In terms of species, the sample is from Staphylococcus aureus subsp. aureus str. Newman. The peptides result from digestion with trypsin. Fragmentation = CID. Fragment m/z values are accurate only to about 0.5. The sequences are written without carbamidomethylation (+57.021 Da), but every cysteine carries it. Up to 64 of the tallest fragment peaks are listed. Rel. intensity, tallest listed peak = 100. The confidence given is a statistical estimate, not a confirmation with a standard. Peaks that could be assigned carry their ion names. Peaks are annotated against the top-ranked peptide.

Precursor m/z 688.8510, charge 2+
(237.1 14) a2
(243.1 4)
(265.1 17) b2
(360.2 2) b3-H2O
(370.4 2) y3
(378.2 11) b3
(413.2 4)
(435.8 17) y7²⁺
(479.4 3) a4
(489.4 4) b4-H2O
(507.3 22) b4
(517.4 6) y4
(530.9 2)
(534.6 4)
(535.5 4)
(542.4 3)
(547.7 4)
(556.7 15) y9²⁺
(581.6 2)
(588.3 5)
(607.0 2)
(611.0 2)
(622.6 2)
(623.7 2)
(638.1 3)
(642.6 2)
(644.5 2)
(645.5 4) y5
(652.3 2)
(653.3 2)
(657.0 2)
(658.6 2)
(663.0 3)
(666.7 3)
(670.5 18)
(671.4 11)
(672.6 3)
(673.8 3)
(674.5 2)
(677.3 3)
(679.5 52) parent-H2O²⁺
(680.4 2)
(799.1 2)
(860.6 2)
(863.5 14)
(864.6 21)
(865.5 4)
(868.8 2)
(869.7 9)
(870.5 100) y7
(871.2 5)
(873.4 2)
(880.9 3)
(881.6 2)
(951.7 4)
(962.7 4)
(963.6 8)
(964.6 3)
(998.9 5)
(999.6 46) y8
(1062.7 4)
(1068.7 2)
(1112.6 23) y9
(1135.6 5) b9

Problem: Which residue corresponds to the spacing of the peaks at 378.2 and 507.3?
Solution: Observed 129.1, residue mass 129.0, matched to glutamate (E).

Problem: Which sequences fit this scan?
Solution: TYIEPQQFQSK(+8)
How sure: 0.99
Other candidates: -

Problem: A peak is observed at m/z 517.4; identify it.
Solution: m/z 517.4 corresponds to y4, i.e. the last 4 residues (FQSK), charge 1+.

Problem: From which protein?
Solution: Ribonuclease BN (NWMN_1821, A0A0H3K978), residues 37 to 47.

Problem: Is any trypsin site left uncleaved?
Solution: None were missed.